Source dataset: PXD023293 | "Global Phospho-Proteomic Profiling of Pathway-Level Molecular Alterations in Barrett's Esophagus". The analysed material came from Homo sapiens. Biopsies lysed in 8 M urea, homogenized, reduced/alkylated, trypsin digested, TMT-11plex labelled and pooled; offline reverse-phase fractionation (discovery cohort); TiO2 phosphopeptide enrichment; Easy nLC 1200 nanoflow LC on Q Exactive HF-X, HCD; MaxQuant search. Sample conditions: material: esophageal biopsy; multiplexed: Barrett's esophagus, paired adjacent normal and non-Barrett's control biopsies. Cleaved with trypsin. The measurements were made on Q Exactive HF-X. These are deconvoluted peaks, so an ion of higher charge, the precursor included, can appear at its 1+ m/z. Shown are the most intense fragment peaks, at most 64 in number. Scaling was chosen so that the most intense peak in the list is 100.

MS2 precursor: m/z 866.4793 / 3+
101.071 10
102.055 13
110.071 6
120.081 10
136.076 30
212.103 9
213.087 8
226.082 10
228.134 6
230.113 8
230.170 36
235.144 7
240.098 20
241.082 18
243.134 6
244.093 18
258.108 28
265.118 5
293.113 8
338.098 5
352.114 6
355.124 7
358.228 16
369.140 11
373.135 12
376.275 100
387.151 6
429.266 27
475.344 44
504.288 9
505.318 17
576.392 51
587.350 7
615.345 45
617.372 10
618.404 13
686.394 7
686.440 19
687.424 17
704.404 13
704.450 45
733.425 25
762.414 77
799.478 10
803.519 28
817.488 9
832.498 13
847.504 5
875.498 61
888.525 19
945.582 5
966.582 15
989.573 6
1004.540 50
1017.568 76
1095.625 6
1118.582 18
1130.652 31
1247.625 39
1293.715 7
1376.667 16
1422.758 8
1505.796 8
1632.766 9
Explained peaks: imm(E) 102.06; imm(H) 110.07; imm(Y) 136.08; intact tag 230.17; y1 376.28; b2 504.29; y2 505.32; b3 617.37; y3 618.40; b4-H2O 686.39; b4 704.40; y4 733.43; b11²⁺ 762.41; b5-H2O 799.48; b5 817.49; y5 832.50; b6 888.53; y6 945.58; a7 989.57; b7 1017.57; b8 1130.65; b9 1293.72; b10 1422.76; b11-H2O 1505.80
Ranked matches:
1) (tmt)-HHISIAEIYETELVDIEK(tmt) (prob. 99%)
Mods: a TMT 6/10/11-plex tag on the N-terminus and a TMT 6/10/11-plex tag on K18 | Calculated mass: 2596.4154 Da | Precursor mass error: +0.3 ppm | Explained intensity: 43% | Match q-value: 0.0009 | Taxon: Homo sapiens | Measured neutral mass: 2596.416 Da | Stretches of unproven order: H1-H2